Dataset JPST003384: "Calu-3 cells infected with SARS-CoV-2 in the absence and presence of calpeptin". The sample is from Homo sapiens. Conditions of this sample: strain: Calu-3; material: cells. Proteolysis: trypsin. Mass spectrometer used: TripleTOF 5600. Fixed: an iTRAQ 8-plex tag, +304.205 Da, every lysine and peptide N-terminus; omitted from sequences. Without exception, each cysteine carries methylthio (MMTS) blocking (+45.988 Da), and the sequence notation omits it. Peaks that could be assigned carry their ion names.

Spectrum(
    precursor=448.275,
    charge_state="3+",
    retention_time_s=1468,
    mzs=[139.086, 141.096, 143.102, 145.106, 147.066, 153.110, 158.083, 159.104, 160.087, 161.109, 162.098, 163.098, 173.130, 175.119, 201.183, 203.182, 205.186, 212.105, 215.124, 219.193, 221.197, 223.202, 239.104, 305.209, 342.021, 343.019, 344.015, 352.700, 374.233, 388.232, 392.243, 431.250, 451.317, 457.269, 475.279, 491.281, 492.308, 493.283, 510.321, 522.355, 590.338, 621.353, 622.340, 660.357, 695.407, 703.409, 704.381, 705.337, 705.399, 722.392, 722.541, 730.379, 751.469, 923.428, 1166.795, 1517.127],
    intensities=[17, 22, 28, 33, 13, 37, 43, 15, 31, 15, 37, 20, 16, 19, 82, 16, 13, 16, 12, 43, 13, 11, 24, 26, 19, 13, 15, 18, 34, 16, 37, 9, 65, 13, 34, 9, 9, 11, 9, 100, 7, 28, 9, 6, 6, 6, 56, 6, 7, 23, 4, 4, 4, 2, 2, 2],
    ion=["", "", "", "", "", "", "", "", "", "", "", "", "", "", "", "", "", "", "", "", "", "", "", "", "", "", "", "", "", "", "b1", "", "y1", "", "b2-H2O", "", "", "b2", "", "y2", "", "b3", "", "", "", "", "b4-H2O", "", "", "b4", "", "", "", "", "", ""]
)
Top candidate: STQTVAK (confidence 99%)
Modifications: only the fixed ones
Elemental formula: C44[13C]14H103N15[15N]2O18
Calculated monoisotopic mass: 1341.8077 Da
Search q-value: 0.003
Protein's organism: Homo sapiens
Order taken from the database: none